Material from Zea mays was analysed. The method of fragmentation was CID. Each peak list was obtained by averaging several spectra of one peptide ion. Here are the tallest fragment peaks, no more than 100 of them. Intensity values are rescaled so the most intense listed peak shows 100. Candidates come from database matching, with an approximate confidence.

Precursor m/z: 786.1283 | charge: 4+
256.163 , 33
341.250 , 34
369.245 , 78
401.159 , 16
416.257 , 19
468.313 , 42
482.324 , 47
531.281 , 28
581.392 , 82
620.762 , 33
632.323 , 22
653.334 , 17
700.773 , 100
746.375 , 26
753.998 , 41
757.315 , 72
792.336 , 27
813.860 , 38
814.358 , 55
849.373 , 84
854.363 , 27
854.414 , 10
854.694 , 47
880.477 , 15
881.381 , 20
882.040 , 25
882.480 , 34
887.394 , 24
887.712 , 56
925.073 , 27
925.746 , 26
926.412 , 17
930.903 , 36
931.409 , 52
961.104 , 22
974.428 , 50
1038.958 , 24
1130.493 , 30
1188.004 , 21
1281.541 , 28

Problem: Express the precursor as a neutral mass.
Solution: (m/z − 1.00728) × 4 = 3140.484 Da.

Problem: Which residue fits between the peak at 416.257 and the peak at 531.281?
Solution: The separation is 115.024, consistent with asparagine (N) with deamidation at residue mass 115.027.

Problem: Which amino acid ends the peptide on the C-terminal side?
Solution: R, arginine.

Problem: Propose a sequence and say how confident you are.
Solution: IAALLVGEDPSQSYALIC[Carbamidomethyl]GSC[Carbamidomethyl]HMHN[Deamidated]GLAR (99%)

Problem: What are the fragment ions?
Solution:
700.773	y12^2
849.373	y15^2
581.392	b6
369.245	b4
757.315	y13^2
814.358	y14^2 isotope
931.409	y16^2 isotope
974.428	y17^2
854.694	y23^3 isotope
482.324	b5
753.998	y20^3
813.860	y14^2
930.903	y16^2
882.480	b9
341.250	a4
256.163	b3
620.762	y11^2
1130.493	y20^2
531.281	y5
925.073	y25^3
792.336	y21^3
854.363	y23^3
887.394	y24^3
1188.004	y21^2
416.257	y4
401.159	internal VGED

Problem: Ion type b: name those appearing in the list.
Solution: b3, b4, b5, b6 and b9.

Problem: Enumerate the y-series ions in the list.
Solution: y4, y5, y11, y12, y13, y14, y15, y16, y17, y20, y21, y23, y24 and y25.